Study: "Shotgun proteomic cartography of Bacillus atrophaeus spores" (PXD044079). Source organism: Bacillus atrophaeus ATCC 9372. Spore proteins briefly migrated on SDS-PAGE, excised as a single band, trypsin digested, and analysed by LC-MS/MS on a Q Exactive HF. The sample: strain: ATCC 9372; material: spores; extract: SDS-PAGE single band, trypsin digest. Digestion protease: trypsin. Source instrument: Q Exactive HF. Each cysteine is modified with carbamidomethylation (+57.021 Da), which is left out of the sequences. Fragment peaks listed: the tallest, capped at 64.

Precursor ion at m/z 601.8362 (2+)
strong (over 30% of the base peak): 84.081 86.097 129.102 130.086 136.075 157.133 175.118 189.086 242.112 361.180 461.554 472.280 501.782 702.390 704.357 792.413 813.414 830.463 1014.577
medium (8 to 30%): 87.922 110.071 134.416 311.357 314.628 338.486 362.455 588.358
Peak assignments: {"immonium K-NH3": 84.081, "immonium L/I": 86.097, "y1": 175.118, "b2": 189.086, "b3-H2O": 242.112, "y7 2+": 472.280, "y4": 588.358, "y6": 830.463, "y8": 1014.577}
Possible identities:
- STAIQNWVKR	very strong
Modified residues: none; Mass error: +0.9 ppm; Backbone bonds with an ion: 5 of 9; Organism: Bacillus atrophaeus; Observed mass: 1201.658 Da